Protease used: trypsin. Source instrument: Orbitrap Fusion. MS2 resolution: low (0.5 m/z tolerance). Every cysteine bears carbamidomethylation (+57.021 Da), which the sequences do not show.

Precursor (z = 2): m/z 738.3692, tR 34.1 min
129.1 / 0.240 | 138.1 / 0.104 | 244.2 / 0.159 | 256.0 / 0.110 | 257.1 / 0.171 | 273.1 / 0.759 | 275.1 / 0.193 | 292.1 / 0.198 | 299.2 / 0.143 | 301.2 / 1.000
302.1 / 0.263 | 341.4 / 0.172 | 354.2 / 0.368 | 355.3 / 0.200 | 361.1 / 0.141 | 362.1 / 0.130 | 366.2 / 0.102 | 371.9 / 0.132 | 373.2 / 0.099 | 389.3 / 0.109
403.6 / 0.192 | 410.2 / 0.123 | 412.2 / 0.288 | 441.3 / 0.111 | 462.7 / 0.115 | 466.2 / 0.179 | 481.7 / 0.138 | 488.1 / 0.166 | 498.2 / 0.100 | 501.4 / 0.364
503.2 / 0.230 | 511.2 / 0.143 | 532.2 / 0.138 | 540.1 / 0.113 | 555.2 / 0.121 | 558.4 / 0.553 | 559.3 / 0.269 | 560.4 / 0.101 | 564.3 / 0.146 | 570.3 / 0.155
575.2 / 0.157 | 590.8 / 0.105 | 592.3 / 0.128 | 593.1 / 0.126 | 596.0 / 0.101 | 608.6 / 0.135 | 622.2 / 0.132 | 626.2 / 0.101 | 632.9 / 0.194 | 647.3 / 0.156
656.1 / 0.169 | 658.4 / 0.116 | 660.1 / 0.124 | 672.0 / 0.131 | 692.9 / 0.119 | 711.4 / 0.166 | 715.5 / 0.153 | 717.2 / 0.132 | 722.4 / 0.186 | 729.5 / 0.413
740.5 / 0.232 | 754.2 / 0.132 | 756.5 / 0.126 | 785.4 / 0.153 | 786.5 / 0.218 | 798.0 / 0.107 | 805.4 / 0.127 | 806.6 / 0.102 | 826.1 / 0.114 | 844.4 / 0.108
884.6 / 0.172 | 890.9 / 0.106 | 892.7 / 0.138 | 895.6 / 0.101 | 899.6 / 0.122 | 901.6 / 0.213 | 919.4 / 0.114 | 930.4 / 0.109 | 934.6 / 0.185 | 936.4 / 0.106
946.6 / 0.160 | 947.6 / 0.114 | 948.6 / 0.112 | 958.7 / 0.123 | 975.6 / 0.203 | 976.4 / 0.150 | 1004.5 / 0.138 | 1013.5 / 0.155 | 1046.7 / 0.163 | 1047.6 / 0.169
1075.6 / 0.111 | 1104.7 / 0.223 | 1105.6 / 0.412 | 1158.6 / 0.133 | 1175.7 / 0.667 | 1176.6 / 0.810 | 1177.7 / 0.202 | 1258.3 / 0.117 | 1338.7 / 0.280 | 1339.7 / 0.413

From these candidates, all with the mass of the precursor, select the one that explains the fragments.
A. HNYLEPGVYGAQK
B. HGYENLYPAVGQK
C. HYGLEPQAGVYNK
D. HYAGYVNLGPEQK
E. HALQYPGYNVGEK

D
Matching the b and y ions to the spectrum gives 8 for A, 4 for B, 6 for C, 16 for D and 4 for E.

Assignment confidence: 0.99
Matched peaks:
y1-H2O: 129.1
a2: 273.1
y2: 275.1
b2: 301.2
b3-H2O: 354.2
y4: 501.4
y5: 558.4
y5 M+1: 559.3
a5: 564.3
b5: 592.3
precursor-H2O^2: 729.5
y7: 785.4
b7: 805.4
y8: 884.6
b9: 975.6
b9 M+1: 976.4
y9: 1047.6
y10: 1104.7
y11-NH3: 1158.6
y11: 1175.7
y12: 1338.7